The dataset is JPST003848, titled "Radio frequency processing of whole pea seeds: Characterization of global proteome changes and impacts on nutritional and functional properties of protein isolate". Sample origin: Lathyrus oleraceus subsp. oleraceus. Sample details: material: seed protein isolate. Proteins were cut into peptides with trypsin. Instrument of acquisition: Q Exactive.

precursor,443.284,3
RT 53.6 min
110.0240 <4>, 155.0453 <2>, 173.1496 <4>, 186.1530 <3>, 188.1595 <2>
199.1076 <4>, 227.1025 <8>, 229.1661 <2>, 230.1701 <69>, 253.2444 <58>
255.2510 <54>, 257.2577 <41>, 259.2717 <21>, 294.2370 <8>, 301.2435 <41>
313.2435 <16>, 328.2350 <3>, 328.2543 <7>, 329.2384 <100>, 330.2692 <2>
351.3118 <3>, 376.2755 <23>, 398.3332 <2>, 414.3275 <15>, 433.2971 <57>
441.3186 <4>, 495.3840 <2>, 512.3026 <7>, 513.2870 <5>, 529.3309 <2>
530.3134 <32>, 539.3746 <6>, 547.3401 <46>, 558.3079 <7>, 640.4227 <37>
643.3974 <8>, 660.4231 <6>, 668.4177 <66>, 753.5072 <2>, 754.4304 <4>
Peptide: (+229.16)-VLPELNGK(+229.16)
Reliability: 0.99
Theoretical neutral mass: 1326.8277 Da; Share of listed intensity explained: 66%; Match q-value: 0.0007; Precursor neutral mass: 1326.830 Da; Order not shown by the fragments: L2-P3
Explained peaks: 329.2384 = b1+, 230.1701 = tag ion, 668.4177 = b4+, 433.2971 = y2+, 547.3401 = y3+, 301.2435 = a1+, 640.4227 = a4+, 530.3134 = y3-NH3+, 376.2755 = y1+, 414.3275 = a2+, 643.3974 = y4-NH3+, 227.1025 = int(PE), 539.3746 = b3+, 660.4231 = y4+, 199.1076 = int(PE-CO), 529.3309 = y3-H2O+